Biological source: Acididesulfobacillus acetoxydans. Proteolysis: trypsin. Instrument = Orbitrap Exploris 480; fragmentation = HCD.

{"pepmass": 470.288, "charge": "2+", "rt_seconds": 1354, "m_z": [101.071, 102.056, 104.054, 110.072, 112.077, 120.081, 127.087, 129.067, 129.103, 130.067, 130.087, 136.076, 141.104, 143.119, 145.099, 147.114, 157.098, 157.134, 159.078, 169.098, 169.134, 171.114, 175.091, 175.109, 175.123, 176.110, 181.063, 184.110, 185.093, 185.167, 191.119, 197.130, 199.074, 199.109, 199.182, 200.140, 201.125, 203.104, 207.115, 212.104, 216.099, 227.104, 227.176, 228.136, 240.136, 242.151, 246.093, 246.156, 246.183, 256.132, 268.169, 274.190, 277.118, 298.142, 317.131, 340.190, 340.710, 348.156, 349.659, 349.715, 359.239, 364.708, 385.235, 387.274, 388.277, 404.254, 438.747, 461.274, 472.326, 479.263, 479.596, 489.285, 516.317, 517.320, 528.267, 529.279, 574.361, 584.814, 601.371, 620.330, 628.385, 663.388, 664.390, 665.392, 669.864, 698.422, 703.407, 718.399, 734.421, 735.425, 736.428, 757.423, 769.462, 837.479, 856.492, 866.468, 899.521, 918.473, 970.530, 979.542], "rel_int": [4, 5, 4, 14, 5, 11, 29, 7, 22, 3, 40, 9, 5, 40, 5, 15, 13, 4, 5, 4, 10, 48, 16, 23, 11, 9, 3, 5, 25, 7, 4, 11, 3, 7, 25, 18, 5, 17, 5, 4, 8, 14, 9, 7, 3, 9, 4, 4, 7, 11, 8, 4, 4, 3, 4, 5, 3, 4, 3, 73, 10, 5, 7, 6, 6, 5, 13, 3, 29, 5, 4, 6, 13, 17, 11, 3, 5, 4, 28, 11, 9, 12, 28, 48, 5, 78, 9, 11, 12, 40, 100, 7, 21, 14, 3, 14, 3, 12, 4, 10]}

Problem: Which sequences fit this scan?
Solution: GLAPEILAR (firm)

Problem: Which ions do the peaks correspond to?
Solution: [(102.056, "E immonium"), (143.119, "a2"), (171.114, "b2"), (242.151, "b3"), (246.156, "y2"), (298.142, "internal APE"), (340.190, "internal PEI"), (340.710, "y6-18^2"), (349.715, "y6^2"), (359.239, "y3"), (385.235, "y7^2"), (472.326, "y4"), (601.371, "y5"), (698.422, "y6"), (769.462, "y7")]
Apparently also in the isolation window: TTAFELVR, charge 2, m/z 468.76; its peaks: b2 203.104, y2 274.190, y3 387.274, y4 516.317, y5 663.388, y6 734.421